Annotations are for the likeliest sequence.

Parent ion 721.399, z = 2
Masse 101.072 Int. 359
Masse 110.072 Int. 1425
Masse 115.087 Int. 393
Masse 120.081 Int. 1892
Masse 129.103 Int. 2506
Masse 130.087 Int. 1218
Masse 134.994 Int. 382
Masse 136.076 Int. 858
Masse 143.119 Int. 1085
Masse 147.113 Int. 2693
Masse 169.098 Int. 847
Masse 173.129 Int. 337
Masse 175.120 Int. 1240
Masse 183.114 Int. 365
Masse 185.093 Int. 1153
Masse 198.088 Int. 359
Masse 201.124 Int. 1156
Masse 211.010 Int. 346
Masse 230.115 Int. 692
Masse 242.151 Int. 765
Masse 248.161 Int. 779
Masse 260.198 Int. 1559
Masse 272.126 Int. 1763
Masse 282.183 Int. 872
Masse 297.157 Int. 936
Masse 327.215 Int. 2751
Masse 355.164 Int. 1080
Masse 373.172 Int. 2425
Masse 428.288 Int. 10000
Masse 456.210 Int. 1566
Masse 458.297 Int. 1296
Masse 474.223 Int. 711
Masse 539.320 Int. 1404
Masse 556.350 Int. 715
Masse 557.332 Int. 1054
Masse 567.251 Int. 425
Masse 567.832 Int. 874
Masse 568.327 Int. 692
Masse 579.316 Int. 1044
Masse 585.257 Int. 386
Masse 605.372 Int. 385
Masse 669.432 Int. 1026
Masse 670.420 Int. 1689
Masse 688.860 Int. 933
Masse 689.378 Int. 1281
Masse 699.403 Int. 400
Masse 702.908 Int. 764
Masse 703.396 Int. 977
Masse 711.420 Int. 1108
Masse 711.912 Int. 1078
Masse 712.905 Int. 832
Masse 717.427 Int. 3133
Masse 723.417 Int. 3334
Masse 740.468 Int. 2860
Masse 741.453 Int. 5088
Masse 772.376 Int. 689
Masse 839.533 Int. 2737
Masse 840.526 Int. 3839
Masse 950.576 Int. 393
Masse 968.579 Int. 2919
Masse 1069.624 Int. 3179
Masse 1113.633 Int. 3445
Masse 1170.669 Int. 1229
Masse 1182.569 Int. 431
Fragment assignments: 147.113 y(1)+, 260.198 y(2)+, 428.288 y(4)+, 557.332 y(5)+, 670.420 y(6)+, 741.453 y(7)+, 840.526 y(8)+, 968.579 y(9)+, 1069.624 y(10)+, 1170.669 y(11)+, 272.126 b(3)+, 373.172 b(4)+, 474.223 b(5)+, 772.376 b(8)+, 129.103 y(1)-H2O+, 130.087 y(1)-NH3+, 355.164 b(4)-H2O+, 456.210 b(5)-H2O+, 585.257 b(6)-NH3+, 169.098 internal-PA, 173.129 internal-VT-CO, 183.114 internal-VT-H2O, 201.124 internal-VT, 230.115 internal-TQ, 282.183 internal-PAL, 101.072 immonium Q
Match: GDVTTQVALQ[+0.9840]PALK
Conf.: 0.65
Competing matches: GDVTTQ[+0.9840]VALQPALK [0.30]
Positional isomers that this scan does not fully resolve.

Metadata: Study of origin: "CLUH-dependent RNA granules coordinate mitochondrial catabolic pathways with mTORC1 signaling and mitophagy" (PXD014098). Sample organism: Mus musculus. Proteins extracted in 4% SDS, acetone precipitated, reduced/alkylated, LysC/trypsin digested, SDB-RPS StageTip desalted; Easy nLC 1000 with 50 cm C18 column, 240 min gradient, Q Exactive Plus DDA top10 HCD; MaxQuant LFQ. Digestion protease: trypsin. The peptide ions were fragmented by HCD.